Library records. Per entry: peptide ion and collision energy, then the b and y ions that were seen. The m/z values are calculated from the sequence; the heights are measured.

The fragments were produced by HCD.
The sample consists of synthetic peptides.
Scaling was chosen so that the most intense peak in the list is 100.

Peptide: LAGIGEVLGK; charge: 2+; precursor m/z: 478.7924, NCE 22
<peaks>
  147.113 : 3 y1
  185.128 : 66 b2
  204.134 : 8 y2
  242.150 : 19 b3
  317.218 : 3 y3
  355.234 : 18 b4
  386.732 : 5 y8^2
  412.255 : 2 b5
  416.287 : 3 y4
  545.329 : 4 y5
  602.351 : 65 y6
  640.366 : 2 b7
  715.435 : 7 y7
  753.451 : 2 b8
  772.456 : 100 y8
  843.493 : 25 y9
</peaks>

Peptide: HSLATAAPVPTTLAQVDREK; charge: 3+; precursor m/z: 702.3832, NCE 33
<peaks>
  147.113 : 6 y1
  225.098 : 29 b2
  291.156 : 7 b6^2
  326.674 : 21 b7^2
  338.182 : 7 b3
  375.201 : 18 b8^2
  409.219 : 9 b4
  423.227 : 4 y7^2
  424.735 : 3 b9^2
  432.257 : 17 y3
  473.261 : 2 b10^2
  479.769 : 3 y8^2
  510.267 : 6 b5
  530.293 : 10 y9^2
  547.283 : 10 y4
  580.817 : 5 y10^2
  581.304 : 28 b6
  629.344 : 74 y11^2
  646.352 : 12 y5
  652.341 : 100 b7
  678.878 : 2 y12^2
  727.404 : 11 y13^2
  749.394 : 4 b8
  762.923 : 5 y14^2
  774.410 : 22 y6
  798.441 : 2 y15^2
  845.448 : 38 y7
  848.462 : 46 b9
  848.965 : 4 y16^2
  884.484 : 4 y17^2
  941.026 : 4 y18^2
  958.532 : 16 y8
  984.542 : 3 y19^2
  1046.563 : 2 b11
  1059.579 : 16 y9
  1147.611 : 2 b12
  1160.627 : 11 y10
  1257.680 : 67 y11
  1356.748 : 3 y12
  1453.801 : 14 y13
</peaks>

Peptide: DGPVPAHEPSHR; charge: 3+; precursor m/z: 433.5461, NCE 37
<peaks>
  156.593 : 1 y2^2
  173.056 : 5 b2
  175.119 : 17 y1
  248.635 : 3 y4^2
  270.108 : 6 b3
  312.178 : 3 y2
  381.686 : 39 y6^2
  399.210 : 5 y3
  417.204 : 12 y7^2
  465.731 : 30 y8^2
  466.230 : 13 b5
  496.263 : 100 y4
  515.265 : 3 y9^2
  625.305 : 30 y5
  762.364 : 14 y6
  833.401 : 9 y7
  930.454 : 8 y8
</peaks>

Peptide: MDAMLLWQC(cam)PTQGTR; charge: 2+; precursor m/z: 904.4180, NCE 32
<peaks>
  175.119 : 6 y1
  247.075 : 20 b2
  276.167 : 2 y2
  318.112 : 75 b3
  333.188 : 10 y3
  449.152 : 12 b4
  461.247 : 4 y4
  562.236 : 10 b5
  659.347 : 37 y6
  675.320 : 4 b6
  819.378 : 45 y7
  861.400 : 2 b7
  947.436 : 52 y8
  1133.516 : 100 y9
  1246.600 : 54 y10
  1359.684 : 17 y11
  1490.724 : 4 y12
</peaks>

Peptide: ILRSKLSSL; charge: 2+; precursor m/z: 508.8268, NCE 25
<peaks>
  132.102 : 12 y1
  219.134 : 37 y2
  227.175 : 6 b2
  306.166 : 21 y3
  356.247 : 7 b6^2
  383.277 : 5 b3
  399.763 : 36 b7^2
  419.250 : 5 y4
  443.279 : 72 b8^2
  452.285 : 100 y8^2
  598.404 : 17 b5
  711.488 : 49 b6
  790.478 : 13 y7
  798.520 : 29 b7
  903.562 : 14 y8
</peaks>

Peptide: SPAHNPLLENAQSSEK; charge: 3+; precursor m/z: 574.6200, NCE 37
<peaks>
  147.113 : 13 y1
  254.119 : 23 b5^2
  276.155 : 11 y2
  302.646 : 28 b6^2
  359.188 : 15 b7^2
  363.187 : 24 y3
  393.188 : 8 b4
  450.219 : 59 y4
  507.231 : 100 b5
  578.278 : 27 y5
  604.284 : 33 b6
  649.315 : 35 y6
  717.368 : 56 b7
  763.358 : 57 y7
  830.452 : 15 b8
  892.401 : 49 y8
  959.495 : 10 b9
  1005.485 : 34 y9
</peaks>

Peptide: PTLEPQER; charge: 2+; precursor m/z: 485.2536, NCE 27
<peaks>
  175.119 : 27 y1
  199.108 : 48 b2
  304.162 : 9 y2
  312.192 : 10 b3
  432.220 : 7 y3
  436.727 : 8 y7^2
  441.234 : 38 b4
  529.273 : 100 y4
  658.315 : 39 y5
  771.400 : 94 y6
  872.447 : 57 y7
</peaks>

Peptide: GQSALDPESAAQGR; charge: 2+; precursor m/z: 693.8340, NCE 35
<peaks>
  175.119 : 28 y1
  186.087 : 19 b2
  232.140 : 6 y2
  273.119 : 9 b3
  344.156 : 5 b4
  360.199 : 4 y3
  408.204 : 8 y8^2
  502.273 : 5 y5
  589.305 : 11 y6
  718.348 : 4 y7
  798.363 : 6 b8
  815.401 : 100 y8
  930.428 : 26 y9
  1043.512 : 13 y10
  1114.549 : 9 y11
  1201.581 : 7 y12
</peaks>

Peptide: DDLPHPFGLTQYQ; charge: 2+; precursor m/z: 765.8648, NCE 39
<peaks>
  147.076 : 100 y1
  231.061 : 11 b2
  310.140 : 48 y2
  344.145 : 13 b3
  441.198 : 10 b4
  578.257 : 40 b5
  675.310 : 3 b6
  822.378 : 7 b7
  879.400 : 17 b8
  953.473 : 1 y8
  992.484 : 15 b9
  1093.531 : 4 b10
  1187.584 : 1 y10
  1221.590 : 7 b11
</peaks>

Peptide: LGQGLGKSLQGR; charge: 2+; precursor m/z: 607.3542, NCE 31
<peaks>
  171.113 : 9 b2
  175.119 : 16 y1
  232.140 : 11 y2
  299.171 : 11 b3
  356.193 : 19 b4
  360.199 : 13 y3
  373.219 : 3 y7^2
  429.761 : 3 y8^2
  473.283 : 11 y4
  522.301 : 16 y10^2
  550.812 : 60 y11^2
  560.315 : 48 y5
  688.410 : 15 y6
  745.432 : 100 y7
  858.516 : 21 y8
  915.537 : 55 y9
  1039.589 : 4 b11
</peaks>

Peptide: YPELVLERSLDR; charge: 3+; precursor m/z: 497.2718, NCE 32
<peaks>
  175.119 : 21 y1
  261.123 : 6 b2
  290.146 : 1 y2
  323.685 : 5 y5^2
  388.206 : 3 y6^2
  390.166 : 2 b3
  403.230 : 1 y3
  444.749 : 11 y7^2
  490.262 : 2 y4
  494.283 : 21 y8^2
  503.250 : 1 b4
  550.825 : 69 y9^2
  615.346 : 100 y10^2
  646.363 : 2 y5
  663.872 : 94 y11^2
  775.406 : 1 y6
</peaks>

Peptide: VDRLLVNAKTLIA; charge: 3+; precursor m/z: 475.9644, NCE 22
<peaks>
  203.139 : 6 y2
  215.103 : 1 b2
  242.648 : 1 b4^2
  299.190 : 5 b5^2
  308.705 : 1 y6^2
  348.724 : 5 b6^2
  365.727 : 2 y7^2
  371.204 : 1 b3
  405.745 : 3 b7^2
  415.261 : 1 y8^2
  417.271 : 1 y4
  441.264 : 2 b8^2
  484.288 : 4 b4
  505.311 : 3 b9^2
  545.366 : 4 y5
  555.835 : 9 b10^2
  597.372 : 30 b5
  606.395 : 1 y11^2
  612.377 : 100 b11^2
  616.403 : 6 y6
  663.909 : 4 y12^2
  668.919 : 34 b12^2
  696.440 : 18 b6
  730.446 : 15 y7
  810.483 : 4 b7
  829.514 : 2 y8
  881.520 : 9 b8
  1009.615 : 2 b9
</peaks>